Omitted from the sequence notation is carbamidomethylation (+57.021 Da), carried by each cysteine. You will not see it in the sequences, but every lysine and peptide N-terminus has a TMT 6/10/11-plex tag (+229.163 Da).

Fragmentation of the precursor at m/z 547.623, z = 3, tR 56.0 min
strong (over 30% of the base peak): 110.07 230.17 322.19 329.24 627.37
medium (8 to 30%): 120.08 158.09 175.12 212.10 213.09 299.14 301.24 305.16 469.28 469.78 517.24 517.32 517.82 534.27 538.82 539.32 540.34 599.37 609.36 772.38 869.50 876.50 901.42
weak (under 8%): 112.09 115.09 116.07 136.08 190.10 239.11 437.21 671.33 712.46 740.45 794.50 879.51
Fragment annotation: 322.19 -> y2, 110.07 -> imm. H, 329.24 -> b1, 230.17 -> intact tag, 627.37 -> b4, 175.12 -> y1, 540.34 -> b3, 534.27 -> y4, 301.24 -> a1, 599.37 -> a4, 213.09 -> internal PD, 120.08 -> imm. F, 305.16 -> y2-NH3, 212.10 -> internal PN, 869.50 -> b6, 517.24 -> y4-NH3, 609.36 -> b4-H2O, 772.38 -> y6, 158.09 -> y1-NH3, 901.42 -> y7, 299.14 -> internal PNS, 740.45 -> b5, 239.11 -> internal TH, 112.09 -> imm. R-NH3, 712.46 -> a5, 671.33 -> y5, 437.21 -> y3
Likeliest peptide: VPNSIETHPDFR
Confidence: high
Explained intensity: 85%
Cleavages seen: 10 of 11

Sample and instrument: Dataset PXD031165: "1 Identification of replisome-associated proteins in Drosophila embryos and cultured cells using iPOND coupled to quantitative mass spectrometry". The biological material was derived from Drosophila melanogaster. Sample conditions: extract: iPOND streptavidin pull-down of EdU-labelled nascent chromatin; multiplexed conditions: EdU pulse and thymidine chase replicates. The enzyme used for digestion was trypsin. The peptide ions were fragmented by HCD.